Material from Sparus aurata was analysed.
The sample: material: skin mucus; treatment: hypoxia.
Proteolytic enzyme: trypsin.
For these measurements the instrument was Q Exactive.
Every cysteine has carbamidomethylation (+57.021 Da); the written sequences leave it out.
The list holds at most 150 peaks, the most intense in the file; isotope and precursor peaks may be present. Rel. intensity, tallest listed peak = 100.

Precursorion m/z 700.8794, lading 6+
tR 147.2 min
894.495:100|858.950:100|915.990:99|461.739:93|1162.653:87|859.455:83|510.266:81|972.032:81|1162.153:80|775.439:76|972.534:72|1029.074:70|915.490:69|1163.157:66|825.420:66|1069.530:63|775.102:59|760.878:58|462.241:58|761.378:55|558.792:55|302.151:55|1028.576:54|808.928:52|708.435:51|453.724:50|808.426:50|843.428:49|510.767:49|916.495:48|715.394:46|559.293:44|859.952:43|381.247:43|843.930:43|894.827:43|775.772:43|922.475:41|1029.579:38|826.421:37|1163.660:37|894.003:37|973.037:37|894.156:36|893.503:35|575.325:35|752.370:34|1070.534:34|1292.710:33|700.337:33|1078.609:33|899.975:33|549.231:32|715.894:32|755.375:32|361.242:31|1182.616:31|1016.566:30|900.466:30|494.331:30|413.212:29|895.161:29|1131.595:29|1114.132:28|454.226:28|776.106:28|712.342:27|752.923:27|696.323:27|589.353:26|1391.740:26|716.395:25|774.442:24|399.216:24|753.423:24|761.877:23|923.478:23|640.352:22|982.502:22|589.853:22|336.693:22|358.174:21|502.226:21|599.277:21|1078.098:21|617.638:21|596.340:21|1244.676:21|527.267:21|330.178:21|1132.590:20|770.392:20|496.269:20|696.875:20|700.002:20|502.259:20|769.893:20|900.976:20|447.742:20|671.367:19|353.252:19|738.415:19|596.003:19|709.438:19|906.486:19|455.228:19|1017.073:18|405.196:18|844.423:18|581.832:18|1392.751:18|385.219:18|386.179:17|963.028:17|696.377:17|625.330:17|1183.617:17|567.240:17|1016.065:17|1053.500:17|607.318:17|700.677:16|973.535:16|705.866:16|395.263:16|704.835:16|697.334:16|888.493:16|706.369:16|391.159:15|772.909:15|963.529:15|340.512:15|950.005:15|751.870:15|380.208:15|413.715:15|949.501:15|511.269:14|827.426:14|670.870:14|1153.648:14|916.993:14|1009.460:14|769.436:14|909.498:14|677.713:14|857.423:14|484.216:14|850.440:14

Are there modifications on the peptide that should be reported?
The answer is no.

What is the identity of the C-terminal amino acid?
Residue: lysine (K).

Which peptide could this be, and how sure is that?
YSPLHNLPPPPYSGPPYPAVLLLTADHDDRVVPLHTLK
Match confidence: secure

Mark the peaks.
y3 = 361.242 | y6 = 708.435 | y10++ = 589.353 | y12++ = 715.394 | y13++ = 772.909 | y14++ = 808.426 | y15++ = 858.950 | y16++ = 915.490 | y17++ = 972.032 | y18++ = 1028.576 | y19++ = 1078.098 | y21++ = 1162.153 | y21+++ = 775.102 | y24+++ = 894.156 | b6 = 712.342 | b7 = 825.420 | b7++ = 413.212 | b8 = 922.475 | b8++ = 461.739 | b9++ = 510.266 | b10++ = 558.792 | b11++ = 607.318 | b14++ = 760.878 | y16-H2O++ = 906.486 | y17-H2O++ = 963.028 | y21-NH3++ = 1153.648 | b14-H2O++ = 751.870 | PPY internal = 358.174 | PAVL internal = 381.247 | PPPY internal = 455.228 | PLHN internal = 462.241 | PAVLL internal = 494.331 | PPYSG internal = 502.226 | PLHNL internal = 575.325 | PPPYSG internal = 599.277 | PPYPAV internal = 625.330 | b7++ isotope = 413.715 | b9++ isotope = 510.767 | b9++ 2nd isotope = 511.269 | b10++ isotope = 559.293 | y10++ isotope = 589.853 | y6 isotope = 709.438 | y12++ isotope = 715.894 | y12++ 2nd isotope = 716.395 | b14++ isotope = 761.378 | b14++ 2nd isotope = 761.877 | y21+++ isotope = 775.439 | y21+++ 2nd isotope = 775.772 | y21+++ 3rd isotope = 776.106 | y14++ isotope = 808.928 | b7 isotope = 826.421 | b7 2nd isotope = 827.426 | y15++ isotope = 859.455 | y15++ 2nd isotope = 859.952 | y24+++ isotope = 894.495 | y24+++ 2nd isotope = 894.827 | y24+++ 3rd isotope = 895.161 | y16++ isotope = 915.990 | y16++ 2nd isotope = 916.495 | y16++ 3rd isotope = 916.993 | b8 isotope = 923.478 | y17-H2O++ isotope = 963.529 | y17++ isotope = 972.534 | y17++ 2nd isotope = 973.037 | y17++ 3rd isotope = 973.535 | y18++ isotope = 1029.074 | y18++ 2nd isotope = 1029.579 | y19++ isotope = 1078.609 | y21++ isotope = 1162.653 | y21++ 2nd isotope = 1163.157 | y21++ 3rd isotope = 1163.660